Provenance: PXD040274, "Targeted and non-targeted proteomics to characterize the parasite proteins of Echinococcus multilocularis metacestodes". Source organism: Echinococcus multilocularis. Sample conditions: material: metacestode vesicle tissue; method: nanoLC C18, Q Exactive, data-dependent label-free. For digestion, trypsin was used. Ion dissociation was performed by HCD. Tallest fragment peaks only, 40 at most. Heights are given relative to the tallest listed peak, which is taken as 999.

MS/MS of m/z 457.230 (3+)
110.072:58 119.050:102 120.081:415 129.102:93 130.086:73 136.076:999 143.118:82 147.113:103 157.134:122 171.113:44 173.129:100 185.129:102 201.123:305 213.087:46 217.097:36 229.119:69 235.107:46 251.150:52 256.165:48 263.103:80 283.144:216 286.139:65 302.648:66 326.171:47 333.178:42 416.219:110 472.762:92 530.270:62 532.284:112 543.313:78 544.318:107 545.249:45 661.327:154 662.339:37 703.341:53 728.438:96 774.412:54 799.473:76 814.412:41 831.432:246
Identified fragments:
ion	m/z
y1 +K	147.113
y4 +NRD	532.284
y5 +E	661.327
y6 +L	774.412
y7 +G	831.432
y7^2+	416.219
y8^2+ +L	472.762
y9^2+ +D	530.270
y1-H2O	129.102
y1-NH3	130.086
y7-NH3	814.412
a2	283.144
internal-LG-CO	143.118
internal-LG	171.113
internal-DL-CO	201.123
internal-DL	229.119
internal-FD-CO	235.107
internal-FD	263.103
internal-DLG	286.139
F immonium	120.081
Y immonium	136.076
Putative IDs:
1. YFDLGLENRDK - high, 99%
Theoretical neutral mass: 1368.6674 Da; Measured neutral mass: 1368.668 Da; Order not shown by the fragments: Y1-F2, N8-D10